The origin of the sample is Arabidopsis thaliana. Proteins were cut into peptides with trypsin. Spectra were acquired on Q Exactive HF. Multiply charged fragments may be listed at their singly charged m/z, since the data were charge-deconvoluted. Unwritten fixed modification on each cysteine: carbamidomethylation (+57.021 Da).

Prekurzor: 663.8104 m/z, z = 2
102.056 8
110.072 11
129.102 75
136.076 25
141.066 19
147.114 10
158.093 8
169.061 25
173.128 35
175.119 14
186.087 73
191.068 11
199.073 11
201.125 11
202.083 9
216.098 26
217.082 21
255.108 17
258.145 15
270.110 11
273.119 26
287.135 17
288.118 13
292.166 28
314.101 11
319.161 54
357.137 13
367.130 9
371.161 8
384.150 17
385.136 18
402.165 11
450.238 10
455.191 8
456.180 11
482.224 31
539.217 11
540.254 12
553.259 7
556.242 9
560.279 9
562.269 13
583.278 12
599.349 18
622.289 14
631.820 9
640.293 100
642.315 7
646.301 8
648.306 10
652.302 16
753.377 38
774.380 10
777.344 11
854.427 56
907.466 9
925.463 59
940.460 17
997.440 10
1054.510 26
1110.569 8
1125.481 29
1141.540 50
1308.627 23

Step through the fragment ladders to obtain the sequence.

At charge 2+, a precursor m/z of 663.8104 gives a neutral mass of 1325.606 Da.

We read the y series from the C-terminus, starting from water plus a proton (19.018):
y2 191.068: +172.050 = a mass that would fit D + G
y3 319.161: +128.093 = K
y4 482.224: +163.063 = Y
y5 583.278: +101.054 = T
y6 640.293: +57.015 = G
y7 753.377: +113.084 = L/I
y8 854.427: +101.050 = T
y9 925.463: +71.036 = A
y10 1054.510: +129.047 = E
y11 1141.540: +87.030 = S
Step from the final y ion to the whole peptide (MH+): 185.07 = a mass that would fit A + N, or G + Q

b ladder, read from the N-terminal end, beginning with a proton (1.007):
b2 186.087: +185.080 = a mass that would fit A + N, or G + Q
b3 273.119: +87.032 = S
b4 402.165: +129.046 = E

These steps get as far as {185.080}SEATLGTYK{172.050}, leaving the gaps open. Leu and Ile weigh the same, so both are written L.

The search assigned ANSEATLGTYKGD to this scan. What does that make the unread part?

AN weighs 185.080, for the gap of 185.080.
GD weighs 172.048, for the gap of 172.050.
The whole peptide comes to 1325.610 Da, against 1325.606 measured.

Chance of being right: 99%
Assignments: 102.06 [Imm-E]; 136.08 [Imm-Y]; 158.09 [a2]; 169.06 [b2-NH3]; 186.09 [b2]; 191.07 [y2]; 199.07 [int. SE-H2O]; 202.08 [int. NS]; 217.08 [int. SE]; 255.11 [b3-H2O]; 270.11 [int. SEA-H2O]; 273.12 [b3]; 288.12 [int. SEA]; 292.17 [int. YK]; 319.16 [y3]; 384.15 [b4-H2O]; 385.14 [b4-NH3]; 402.17 [b4]; 450.24 [int. GTYK]; 455.19 [b5-H2O]; 482.22 [y4]; 556.24 [b6-H2O]; 562.27 [y11-H2O^2]; 583.28 [y5]; 622.29 [y6-H2O]; 640.29 [y6]; 753.38 [y7]; 854.43 [y8]; 925.46 [y9]; 1054.51 [y10]; 1141.54 [y11]